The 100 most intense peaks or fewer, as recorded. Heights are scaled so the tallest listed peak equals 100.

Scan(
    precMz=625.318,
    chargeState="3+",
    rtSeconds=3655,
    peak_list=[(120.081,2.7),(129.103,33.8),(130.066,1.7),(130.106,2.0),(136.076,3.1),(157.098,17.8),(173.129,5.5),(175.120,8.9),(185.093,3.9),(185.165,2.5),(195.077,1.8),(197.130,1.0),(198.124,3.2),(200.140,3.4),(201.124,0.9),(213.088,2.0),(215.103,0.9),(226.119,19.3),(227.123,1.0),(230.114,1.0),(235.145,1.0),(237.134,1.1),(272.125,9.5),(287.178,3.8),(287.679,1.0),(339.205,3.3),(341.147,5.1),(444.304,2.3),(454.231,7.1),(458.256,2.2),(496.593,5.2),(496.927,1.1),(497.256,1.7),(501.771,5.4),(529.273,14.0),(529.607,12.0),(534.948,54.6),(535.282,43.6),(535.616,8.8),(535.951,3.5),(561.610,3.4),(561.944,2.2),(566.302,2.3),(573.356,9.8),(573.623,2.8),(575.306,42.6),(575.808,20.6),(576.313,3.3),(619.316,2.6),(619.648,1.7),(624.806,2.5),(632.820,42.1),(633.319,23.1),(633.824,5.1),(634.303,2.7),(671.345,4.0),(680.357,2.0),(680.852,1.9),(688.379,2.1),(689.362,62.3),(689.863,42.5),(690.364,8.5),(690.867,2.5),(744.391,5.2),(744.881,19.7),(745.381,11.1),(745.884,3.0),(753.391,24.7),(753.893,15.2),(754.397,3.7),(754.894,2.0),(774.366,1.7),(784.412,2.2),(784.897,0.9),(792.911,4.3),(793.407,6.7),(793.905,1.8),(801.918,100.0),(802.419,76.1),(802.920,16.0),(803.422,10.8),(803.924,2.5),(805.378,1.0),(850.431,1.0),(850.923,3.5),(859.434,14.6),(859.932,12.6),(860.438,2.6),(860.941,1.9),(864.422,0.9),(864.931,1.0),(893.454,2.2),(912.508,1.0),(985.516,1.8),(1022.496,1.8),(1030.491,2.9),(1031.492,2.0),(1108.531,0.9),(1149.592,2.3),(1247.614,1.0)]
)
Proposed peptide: GVDPQIDFSNIDEIRR, 99%
PTMs: none | Elemental formula: C80H128N24O28 | Monoisotopic mass: 1872.9330 Da | Bond coverage: 12 of 15 | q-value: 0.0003 | Measured neutral mass: 1872.932 Da
Explained peaks:
ion	m/z
F immonium	120.081
a_2	129.103
a_2 isotope	130.106
b_2	157.098
y_1	175.120
internal-DP-CO	185.093
internal-PQ-CO	198.124
internal-DP	213.088
internal-VD	215.103
internal-PQ	226.119
internal-PQ isotope	227.123
b_3	272.125
y_4++	287.178
y_4++ isotope	287.679
internal-PQI	339.205
internal-DPQ	341.147
y_3	444.304
internal-DPQI	454.231
y_7++	458.256
y_8++	501.771
y_13+++	534.948
y_13+++ isotope	535.282
y_13+++ 2nd isotope	535.616
y_13+++ 3rd isotope	535.951
y_9-H2O++	566.302
y_9++	575.306
y_9++ isotope	575.808
y_9++ 2nd isotope	576.313
precursor-H2O+++	619.316
precursor-H2O+++ isotope	619.648
y_10++	632.820
y_10++ isotope	633.319
y_10++ 2nd isotope	633.824
y_5-NH3	671.345
y_11-H2O++	680.357
y_5	688.379
y_11++	689.362
y_11++ isotope	689.863
y_11++ 2nd isotope	690.364
y_11++ 3rd isotope	690.867
y_12-H2O++	744.391
y_12-NH3++	744.881
y_12-NH3++ isotope	745.381
y_12-NH3++ 2nd isotope	745.884
y_12++	753.391
y_12++ isotope	753.893
y_12++ 2nd isotope	754.397
y_12++ 3rd isotope	754.894
y_13-H2O++	792.911
y_13-NH3++	793.407
y_13-NH3++ isotope	793.905
y_13++	801.918
y_13++ isotope	802.419
y_13++ 2nd isotope	802.920
y_13++ 3rd isotope	803.422
y_14-NH3++	850.923
y_14++	859.434
y_14++ isotope	859.932
y_14++ 2nd isotope	860.438
y_14++ 3rd isotope	860.941
y_8-NH3	985.516
y_10-NH3	1247.614

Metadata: Peptides were produced with trypsin as the protease. These are HCD spectra acquired on Q Exactive.